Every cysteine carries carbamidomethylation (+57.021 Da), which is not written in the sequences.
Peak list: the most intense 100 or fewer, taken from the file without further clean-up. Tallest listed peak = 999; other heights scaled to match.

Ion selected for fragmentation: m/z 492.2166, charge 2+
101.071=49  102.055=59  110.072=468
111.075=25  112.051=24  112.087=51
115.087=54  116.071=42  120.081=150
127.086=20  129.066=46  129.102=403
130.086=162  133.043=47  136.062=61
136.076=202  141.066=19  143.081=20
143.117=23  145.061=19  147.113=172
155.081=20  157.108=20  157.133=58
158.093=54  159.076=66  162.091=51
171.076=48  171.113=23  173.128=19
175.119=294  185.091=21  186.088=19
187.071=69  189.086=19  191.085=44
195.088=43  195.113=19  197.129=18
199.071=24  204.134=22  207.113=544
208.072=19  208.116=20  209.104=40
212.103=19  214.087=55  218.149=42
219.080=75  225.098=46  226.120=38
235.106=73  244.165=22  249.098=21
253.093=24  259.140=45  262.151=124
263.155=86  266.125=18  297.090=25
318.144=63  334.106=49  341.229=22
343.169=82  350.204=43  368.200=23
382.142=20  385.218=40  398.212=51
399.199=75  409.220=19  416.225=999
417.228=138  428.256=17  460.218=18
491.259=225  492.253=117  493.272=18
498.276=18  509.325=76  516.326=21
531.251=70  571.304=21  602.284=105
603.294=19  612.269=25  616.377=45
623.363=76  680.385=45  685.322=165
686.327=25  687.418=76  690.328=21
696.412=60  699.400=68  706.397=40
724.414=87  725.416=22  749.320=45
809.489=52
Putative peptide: SFM[+15.9949]ADPSGR
Est. probability: 99%
Lower-ranked matches: none found
Molecular formula: C40H62N12O15S | Precursor mass error: +0.8 ppm | Precursor neutral mass: 982.419 Da
Fragment matches: 416.225 = y(4), 207.113 = a(2), 175.119 = y(1), 685.322 = y(7)-CH4SO, 120.081 = Imm-F, 417.228 = y(4) 13C, 602.284 = y(6), 399.199 = y(4)-NH3, 235.106 = b(2), 531.251 = y(5), 318.144 = b(3)-CH4SO, 158.093 = y(1)-NH3, 398.212 = y(4)-H2O, 112.087 = Imm-R-NH3, 334.106 = internal M[+15.9949]AD, 749.320 = y(7), 686.327 = y(7)-CH4SO 13C, 208.116 = a(2) 13C, 382.142 = b(3), 157.108 = y(1)-H2O, 266.125 = y(5) 2+, 460.218 = prec-CH4SO 2+

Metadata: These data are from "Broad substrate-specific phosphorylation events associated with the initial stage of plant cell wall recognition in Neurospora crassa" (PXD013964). This one is from Neurospora crassa. Recorded for this sample: strain: FGSC 2489; genotype: wild type; medium: Vogel's salts, pre-grown on 2% sucrose; treatment: glucomannodextrins; dose: 2 mM; time: 2 minute. The protease used was trypsin. Mass spectrometer: Q Exactive.